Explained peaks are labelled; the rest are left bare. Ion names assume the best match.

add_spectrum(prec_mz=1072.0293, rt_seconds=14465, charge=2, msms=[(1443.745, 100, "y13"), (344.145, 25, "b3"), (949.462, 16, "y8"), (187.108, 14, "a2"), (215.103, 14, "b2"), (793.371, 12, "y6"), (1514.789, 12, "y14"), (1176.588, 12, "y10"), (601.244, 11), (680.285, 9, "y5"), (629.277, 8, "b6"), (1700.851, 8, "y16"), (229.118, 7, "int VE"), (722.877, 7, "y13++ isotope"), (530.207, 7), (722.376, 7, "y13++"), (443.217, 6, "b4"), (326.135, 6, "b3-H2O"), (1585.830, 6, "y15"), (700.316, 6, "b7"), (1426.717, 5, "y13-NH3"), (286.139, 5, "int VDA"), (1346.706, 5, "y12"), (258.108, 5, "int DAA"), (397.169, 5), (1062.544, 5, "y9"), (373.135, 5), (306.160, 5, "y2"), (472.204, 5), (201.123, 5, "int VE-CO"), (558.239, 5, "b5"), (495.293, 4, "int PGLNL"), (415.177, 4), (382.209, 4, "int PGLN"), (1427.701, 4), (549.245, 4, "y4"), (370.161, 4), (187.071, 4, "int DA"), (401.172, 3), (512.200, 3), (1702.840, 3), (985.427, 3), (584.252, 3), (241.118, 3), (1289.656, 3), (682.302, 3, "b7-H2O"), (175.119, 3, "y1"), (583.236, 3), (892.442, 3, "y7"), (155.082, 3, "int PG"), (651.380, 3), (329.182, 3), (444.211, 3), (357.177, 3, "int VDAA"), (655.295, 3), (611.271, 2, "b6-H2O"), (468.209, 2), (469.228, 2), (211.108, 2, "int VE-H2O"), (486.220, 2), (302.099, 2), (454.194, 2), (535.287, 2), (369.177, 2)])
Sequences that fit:
1) N[Deamidated]VEVDAAPGLNLGVIMNEMR [very strong]
PTMs: deamidation on N1; Calculated mass: 2142.0449 Da; Precursor error: -0.4 ppm; Cleavages seen: 16 of 19; Taxon: Homo sapiens

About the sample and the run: The sample material stems from Homo sapiens. Sample conditions: material: colon mucosa biopsy (sigmoid); clinical group: ulcerative colitis (non-inflamed tissue); method: nanoLC C18, Q Exactive Plus, positive DDA, label-free. Fragmentation technique: HCD.